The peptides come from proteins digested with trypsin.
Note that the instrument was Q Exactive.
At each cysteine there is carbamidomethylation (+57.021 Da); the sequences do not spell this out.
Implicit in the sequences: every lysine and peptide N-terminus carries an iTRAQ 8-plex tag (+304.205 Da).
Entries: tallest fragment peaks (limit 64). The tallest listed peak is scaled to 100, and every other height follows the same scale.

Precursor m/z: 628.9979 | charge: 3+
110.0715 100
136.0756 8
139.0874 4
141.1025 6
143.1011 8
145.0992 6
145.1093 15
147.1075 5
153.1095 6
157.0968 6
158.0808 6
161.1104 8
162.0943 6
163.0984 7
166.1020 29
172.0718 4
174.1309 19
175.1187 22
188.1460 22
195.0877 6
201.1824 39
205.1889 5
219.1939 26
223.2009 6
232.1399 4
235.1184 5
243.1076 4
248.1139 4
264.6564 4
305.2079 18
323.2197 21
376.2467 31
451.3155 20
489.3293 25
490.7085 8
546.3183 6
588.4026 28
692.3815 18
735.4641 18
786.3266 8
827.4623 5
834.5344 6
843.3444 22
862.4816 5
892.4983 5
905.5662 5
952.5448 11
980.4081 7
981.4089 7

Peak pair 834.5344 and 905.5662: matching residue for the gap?
They sit 71.0318 apart, and that matches alanine (A) (residue mass 71.0371).

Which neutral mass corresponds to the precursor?
Neutral mass: 1883.972 Da; formula: (m/z − 1.00728) × 3.

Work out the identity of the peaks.
y1 = 175.1187; y2 = 232.1399; y7 = 786.3266; y8 = 843.3444; y9 = 980.4081; y9++ = 490.7085; b1 = 376.2467; b2 = 489.3293; b3 = 588.4026; b4 = 735.4641; b5 = 834.5344; b6 = 905.5662; int HG = 195.0877; immonium H = 110.0715; y9 isotope = 981.4089

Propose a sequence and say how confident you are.
ALVFVAHGAGEHCGR (prob. 0.99)

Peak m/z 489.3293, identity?
m/z 489.3293 is due to b2, that is, the first 2 residues (AL), charge 1+.

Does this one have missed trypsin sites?
No missed sites.